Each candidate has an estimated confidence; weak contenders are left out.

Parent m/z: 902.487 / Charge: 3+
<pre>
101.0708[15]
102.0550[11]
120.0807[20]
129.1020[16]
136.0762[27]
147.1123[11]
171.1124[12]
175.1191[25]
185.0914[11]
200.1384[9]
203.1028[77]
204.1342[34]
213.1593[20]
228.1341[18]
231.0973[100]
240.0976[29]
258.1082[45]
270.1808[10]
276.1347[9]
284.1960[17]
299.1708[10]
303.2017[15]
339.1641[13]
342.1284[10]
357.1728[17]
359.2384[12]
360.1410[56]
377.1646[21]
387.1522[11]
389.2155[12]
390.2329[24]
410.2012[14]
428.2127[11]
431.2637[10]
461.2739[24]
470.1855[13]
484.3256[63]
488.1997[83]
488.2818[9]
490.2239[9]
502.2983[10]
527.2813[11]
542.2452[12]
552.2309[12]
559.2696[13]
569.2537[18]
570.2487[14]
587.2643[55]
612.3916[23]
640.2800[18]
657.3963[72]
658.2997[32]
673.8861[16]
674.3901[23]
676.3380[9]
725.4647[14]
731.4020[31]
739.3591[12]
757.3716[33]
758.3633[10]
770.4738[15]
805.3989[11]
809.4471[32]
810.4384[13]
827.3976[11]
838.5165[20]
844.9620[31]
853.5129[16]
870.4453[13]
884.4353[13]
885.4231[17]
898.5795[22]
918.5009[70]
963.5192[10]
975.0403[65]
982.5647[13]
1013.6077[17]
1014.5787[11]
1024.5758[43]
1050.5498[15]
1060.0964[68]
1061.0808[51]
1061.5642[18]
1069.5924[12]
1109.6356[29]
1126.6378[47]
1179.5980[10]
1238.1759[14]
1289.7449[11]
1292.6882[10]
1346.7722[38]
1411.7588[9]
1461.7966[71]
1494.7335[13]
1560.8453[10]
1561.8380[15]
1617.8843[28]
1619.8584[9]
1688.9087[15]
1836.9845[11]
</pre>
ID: TEEQVAVIFAGVN[Deamidated]GYLDKLPVASVGK (0.99)
Modifications: deamidation on N13
Elemental formula: C123H197N29O39
Calculated mass: 2704.4323 Da
Explained intensity: 72%
Bond coverage: 22 of 25
Observed mass: 2704.439 Da
Peak annotations:
  231.0973 b2
  488.1997 b4
  203.1028 a2
  657.3963 y7
  1461.7966 y14
  918.5009 y18^2
  1060.0964 y21^2
  975.0403 y19^2
  360.1410 b3
  587.2643 b5
  258.1082 int EQ
  1024.5758 y20^2
  1346.7722 y13
  204.1342 y2
  757.3716 b7
  809.4471 y16^2
  658.2997 b6
  731.4020 y14^2
  844.9620 y17^2
  240.0976 int EQ-18
  1109.6356 y22^2
  1617.8843 y16
  136.0762 imm Y
  390.2329 y4
  461.2739 y5
  674.3901 y13^2 M+1
  898.5795 y9
  213.1593 int VI
  120.0807 imm F
  569.2537 b5-18
  228.1341 int QV
  284.1960 int AVI
  1013.6077 y10
  129.1020 y1-18
  673.8861 y13^2
  101.0708 imm Q
  1561.8380 y15 M+1
  1688.9087 y17
  770.4738 y8
  303.2017 y3
  1238.1759 y24^2
  570.2487 b5-17
  870.4453 b8
  559.2696 a5
  470.1855 b4-18
  739.3591 b7-18
  389.2155 int IFAG
  171.1124 int VA
  147.1123 y1
  102.0550 imm E
  1289.7449 y12
  428.2127 int EQVA
  387.1522 int EEQ
  1560.8453 y15
  270.1808 int VAV
  431.2637 int AVIF
  299.1708 int QVA
  342.1284 b3-18
  276.1347 int FAG
  200.1384 int QV-28

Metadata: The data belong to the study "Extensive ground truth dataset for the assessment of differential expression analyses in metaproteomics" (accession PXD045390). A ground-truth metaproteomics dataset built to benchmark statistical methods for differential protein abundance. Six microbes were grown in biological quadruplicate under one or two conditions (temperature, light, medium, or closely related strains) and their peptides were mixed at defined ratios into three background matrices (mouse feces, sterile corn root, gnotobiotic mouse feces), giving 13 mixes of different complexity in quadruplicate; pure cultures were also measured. The peptides come from proteins digested with trypsin. Spectra were recorded on Orbitrap Exploris 480 using HCD fragmentation.